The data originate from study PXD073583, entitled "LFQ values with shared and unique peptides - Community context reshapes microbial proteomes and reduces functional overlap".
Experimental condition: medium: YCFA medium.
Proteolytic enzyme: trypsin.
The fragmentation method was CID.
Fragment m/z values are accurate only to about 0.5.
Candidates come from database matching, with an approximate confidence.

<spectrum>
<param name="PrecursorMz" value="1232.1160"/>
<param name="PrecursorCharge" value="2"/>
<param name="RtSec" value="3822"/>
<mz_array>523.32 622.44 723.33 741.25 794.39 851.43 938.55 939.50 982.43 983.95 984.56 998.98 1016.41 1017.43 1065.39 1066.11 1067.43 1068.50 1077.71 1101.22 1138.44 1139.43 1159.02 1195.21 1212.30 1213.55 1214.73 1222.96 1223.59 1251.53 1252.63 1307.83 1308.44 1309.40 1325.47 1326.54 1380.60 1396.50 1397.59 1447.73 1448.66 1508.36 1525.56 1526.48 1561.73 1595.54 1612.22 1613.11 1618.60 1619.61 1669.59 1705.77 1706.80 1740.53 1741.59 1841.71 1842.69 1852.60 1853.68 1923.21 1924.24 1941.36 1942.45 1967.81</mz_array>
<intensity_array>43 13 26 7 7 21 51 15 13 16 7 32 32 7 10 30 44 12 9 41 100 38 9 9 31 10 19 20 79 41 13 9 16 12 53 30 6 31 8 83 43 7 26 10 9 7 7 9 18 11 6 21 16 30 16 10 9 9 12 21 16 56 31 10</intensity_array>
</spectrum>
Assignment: YVAYNFSGNPVIAESGATVNVYK (0.99)
PTMs: none
Chemical formula: C113H167N27O35
Theoretical neutral mass: 2462.2118 Da
Error: +2.3 ppm
Share of listed intensity explained: 74%
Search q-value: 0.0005
Organism: Butyrivibrio fibrisolvens
Marked peaks:
- y4, 523.32
- y5, 622.44
- y6, 723.33
- y7, 794.39
- y8, 851.43
- y9, 938.55
- y10, 1067.43
- y11, 1138.44
- y12, 1251.53
- y14, 1447.73
- y15, 1561.73
- y16, 1618.60
- y17, 1705.77
- y18, 1852.60
- y19++, 983.95
- y20++, 1065.39
- y21++, 1101.22
- b9, 1016.41
- b11, 1212.30
- b12, 1325.47
- b13, 1396.50
- b14, 1525.56
- b16, 1669.59
- b17, 1740.53
- b18, 1841.71
- b6-NH3, 741.25
- b12-NH3, 1308.44
- b14-NH3, 1508.36
- b15-NH3, 1595.54
- precursor-H2O++, 1222.96
- y9 iso1, 939.50
- b9 iso1, 1017.43
- y10 iso1, 1068.50
- y11 iso1, 1139.43
- y12 iso1, 1252.63
- b12-NH3 iso1, 1309.40
- b12 iso1, 1326.54
- b13 iso1, 1397.59
- y14 iso1, 1448.66
- b14 iso1, 1526.48
- y16 iso1, 1619.61
- y17 iso1, 1706.80
- b17 iso1, 1741.59
- b18 iso1, 1842.69
- y18 iso1, 1853.68